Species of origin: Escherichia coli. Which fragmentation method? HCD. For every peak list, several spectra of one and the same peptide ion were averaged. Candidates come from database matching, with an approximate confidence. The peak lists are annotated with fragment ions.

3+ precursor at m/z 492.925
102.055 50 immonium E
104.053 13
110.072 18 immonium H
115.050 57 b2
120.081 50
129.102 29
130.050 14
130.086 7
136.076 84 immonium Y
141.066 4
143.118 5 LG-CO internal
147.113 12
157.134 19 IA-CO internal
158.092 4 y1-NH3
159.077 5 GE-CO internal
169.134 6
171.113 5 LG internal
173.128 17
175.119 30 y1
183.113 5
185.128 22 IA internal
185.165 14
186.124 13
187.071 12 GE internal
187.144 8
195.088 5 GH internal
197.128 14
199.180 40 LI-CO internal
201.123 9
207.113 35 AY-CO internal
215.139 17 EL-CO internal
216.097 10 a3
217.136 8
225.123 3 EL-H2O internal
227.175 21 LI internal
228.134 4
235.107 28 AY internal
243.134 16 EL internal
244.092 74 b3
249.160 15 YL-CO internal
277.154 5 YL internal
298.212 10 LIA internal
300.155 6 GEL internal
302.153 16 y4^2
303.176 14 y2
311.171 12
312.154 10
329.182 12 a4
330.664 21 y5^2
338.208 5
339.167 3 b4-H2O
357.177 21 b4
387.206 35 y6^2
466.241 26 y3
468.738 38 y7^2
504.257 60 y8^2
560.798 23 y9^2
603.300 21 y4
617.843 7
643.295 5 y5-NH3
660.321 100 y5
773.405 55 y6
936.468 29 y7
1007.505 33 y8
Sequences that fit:
* GGELIAYLGHYQR (99%)
Mods: none; Backbone bonds with an ion: 11 of 12; From protein: Phytase AppA (appA, P07102); Residues: 73-85